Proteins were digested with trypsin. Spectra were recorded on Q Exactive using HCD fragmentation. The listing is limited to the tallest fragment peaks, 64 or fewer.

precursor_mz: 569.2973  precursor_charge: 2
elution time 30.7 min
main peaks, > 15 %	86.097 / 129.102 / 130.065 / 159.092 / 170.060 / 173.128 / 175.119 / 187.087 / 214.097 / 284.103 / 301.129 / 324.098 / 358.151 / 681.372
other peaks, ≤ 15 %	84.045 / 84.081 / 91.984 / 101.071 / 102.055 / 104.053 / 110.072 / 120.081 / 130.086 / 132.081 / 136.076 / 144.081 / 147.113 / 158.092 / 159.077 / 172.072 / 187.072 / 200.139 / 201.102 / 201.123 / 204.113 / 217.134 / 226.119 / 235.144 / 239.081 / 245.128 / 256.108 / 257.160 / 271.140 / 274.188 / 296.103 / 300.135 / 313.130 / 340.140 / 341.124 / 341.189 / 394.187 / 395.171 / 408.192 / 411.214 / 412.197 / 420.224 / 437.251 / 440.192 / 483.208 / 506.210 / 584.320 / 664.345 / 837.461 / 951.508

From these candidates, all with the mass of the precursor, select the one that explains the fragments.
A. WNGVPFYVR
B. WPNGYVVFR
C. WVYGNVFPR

Option A, WNGVPFYVR. b and y ions matched to peaks: 10 for A, 2 for B and 2 for C.

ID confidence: almost certain
Fragment matches: {"175.119": "y_1", "274.188": "y_2", "437.251": "y_3", "584.320": "y_4", "681.372": "y_5", "341.189": "y_5(2+)", "837.461": "y_7", "951.508": "y_8", "301.129": "b_2", "358.151": "b_3", "158.092": "y_1-17", "257.160": "y_2-17", "420.224": "y_3-17", "664.345": "y_5-17", "284.103": "b_2-17", "340.140": "b_3-18", "341.124": "b_3-17", "440.192": "b_4-17", "172.072": "int(NG)", "217.134": "int(PF-28)", "245.128": "int(PF)", "271.140": "int(NGV)", "408.192": "int(PFY)", "120.081": "F immonium", "136.076": "Y immonium", "159.092": "W immonium"}